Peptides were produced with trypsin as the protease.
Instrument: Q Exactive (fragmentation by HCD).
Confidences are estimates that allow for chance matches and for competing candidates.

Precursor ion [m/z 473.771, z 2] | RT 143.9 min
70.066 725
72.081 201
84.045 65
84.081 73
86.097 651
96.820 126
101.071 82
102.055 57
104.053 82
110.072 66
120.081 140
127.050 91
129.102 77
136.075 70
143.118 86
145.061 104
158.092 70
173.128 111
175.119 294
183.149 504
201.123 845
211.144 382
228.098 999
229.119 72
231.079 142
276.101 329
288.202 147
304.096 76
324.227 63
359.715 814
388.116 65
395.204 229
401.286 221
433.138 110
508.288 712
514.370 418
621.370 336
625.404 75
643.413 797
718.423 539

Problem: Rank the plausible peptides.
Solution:
  DIPLLYGR (85%)
  DLPLLYGR (15%)

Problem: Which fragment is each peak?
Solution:
70.07 imm(P)
86.10 imm(L/I)
136.08 imm(Y)
158.09 y1-17
175.12 y1
183.15 internal-IP-28
201.12 a2
211.14 internal-IP
229.12 b2
324.23 internal-IPL
359.72 y6(2+)
395.20 y3
508.29 y4
621.37 y5
718.42 y6

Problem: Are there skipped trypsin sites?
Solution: None were missed.

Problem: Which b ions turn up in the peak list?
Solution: b2.